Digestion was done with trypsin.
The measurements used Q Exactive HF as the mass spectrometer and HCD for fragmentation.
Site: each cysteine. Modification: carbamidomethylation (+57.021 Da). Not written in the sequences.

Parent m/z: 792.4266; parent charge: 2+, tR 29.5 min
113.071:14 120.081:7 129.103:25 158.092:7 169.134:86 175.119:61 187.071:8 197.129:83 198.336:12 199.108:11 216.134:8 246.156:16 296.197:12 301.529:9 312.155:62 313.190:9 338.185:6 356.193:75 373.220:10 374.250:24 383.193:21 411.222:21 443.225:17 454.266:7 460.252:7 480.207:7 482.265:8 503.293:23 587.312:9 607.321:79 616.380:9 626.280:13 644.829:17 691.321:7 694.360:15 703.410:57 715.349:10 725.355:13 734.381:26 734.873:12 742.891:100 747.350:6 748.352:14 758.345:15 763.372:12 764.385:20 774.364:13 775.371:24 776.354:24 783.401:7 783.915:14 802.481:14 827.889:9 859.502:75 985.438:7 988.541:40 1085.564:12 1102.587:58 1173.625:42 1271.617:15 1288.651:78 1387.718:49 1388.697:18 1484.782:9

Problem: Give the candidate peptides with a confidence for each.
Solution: {"VPVDANEGVSIEKAR": "near certain"}

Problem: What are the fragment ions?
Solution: y14(2+) 742.891, a2 169.134, b2 197.129, y12 1288.651, y8 859.502, int. PVD 312.155, y1 175.119, y10 1102.587, y6 703.410, y13 1387.718, y11 1173.625, y9 988.541, y14-NH3(2+) 734.381, y3 374.250, y4 503.293, int. PVDA 383.193, b4 411.222, y12(2+) 644.829, y2 246.156, y13(2+) 694.360, y12-NH3 1271.617, precursor-NH3(2+) 783.915, y7 802.481, int. PVDANE 626.280, b3 296.197, y10-NH3 1085.564, y11(2+) 587.312, y5 616.380, y14 1484.782, int. DA 187.071, b5 482.265, y1-NH3 158.092, a5 454.266

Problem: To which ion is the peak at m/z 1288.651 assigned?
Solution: The peak at m/z 1288.651 belongs to y12, i.e. the last 12 residues (DANEGVSIEKAR), charge 1+.

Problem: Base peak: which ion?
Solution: That's y14(2+) at m/z 742.891, in other words the last 14 residues (PVDANEGVSIEKAR), charge 2+.